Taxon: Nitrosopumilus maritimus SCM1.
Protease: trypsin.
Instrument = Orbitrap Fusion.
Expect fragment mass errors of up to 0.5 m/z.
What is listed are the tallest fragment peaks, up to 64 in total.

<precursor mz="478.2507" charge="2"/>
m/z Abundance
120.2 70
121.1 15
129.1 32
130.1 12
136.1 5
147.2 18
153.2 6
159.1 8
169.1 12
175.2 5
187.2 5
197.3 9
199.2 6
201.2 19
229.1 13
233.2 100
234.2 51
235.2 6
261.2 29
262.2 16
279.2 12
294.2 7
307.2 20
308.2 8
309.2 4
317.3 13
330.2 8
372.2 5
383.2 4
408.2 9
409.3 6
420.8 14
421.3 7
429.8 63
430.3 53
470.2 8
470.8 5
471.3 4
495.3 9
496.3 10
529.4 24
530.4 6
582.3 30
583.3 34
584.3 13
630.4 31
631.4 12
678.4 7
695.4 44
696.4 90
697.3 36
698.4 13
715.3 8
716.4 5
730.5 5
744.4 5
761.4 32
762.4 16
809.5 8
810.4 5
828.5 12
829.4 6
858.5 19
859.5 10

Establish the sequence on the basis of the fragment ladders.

Taking the precursor at m/z 478.2507 with its charge of 2+, we get a neutral mass of 954.487 Da.

The y series goes from the C-terminus, and its starting value is water plus a proton (19.018):
y1 147.2: +128.2 = K/Q
y2 307.2: +160.0 = C(+57.02)
y3 408.2: +101.0 = T
y4 495.3: +87.1 = S
y5 582.3: +87.0 = S
y6 695.4: +113.1 = L/I
Last y -> MH+ (whole peptide): 260.1 = a gap consistent with E + M, or F + L/I, or L/I + M(+15.99), or P + Y

b ladder, starting at 1.007 for a proton, read from the N-terminus:
b2 261.2: +260.2 = a gap consistent with E + M, or F + L/I, or L/I + M(+15.99), or P + Y
b ion 809.5: +548.3 = residues left unassigned
From the last b ion up to MH+ less water: 128.0 = K/Q

The steps fix [260.2 Da]LSSTC(cam)(K/Q), where a mass stands for residues that they leave open. Each L may be isoleucine.

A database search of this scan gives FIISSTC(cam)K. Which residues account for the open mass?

260.2: FI, 260.152 by calculation
The peptide's calculated mass is 954.484 Da.

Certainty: confident
Interpreted peaks: 129.1 y1-H2O | 147.2 y1 | 233.2 a2 | 261.2 b2 | 307.2 y2 | 408.2 y3 | 495.3 y4 | 582.3 y5 | 678.4 y6-NH3 | 695.4 y6 | 809.5 b7 | 810.4 b7 iso1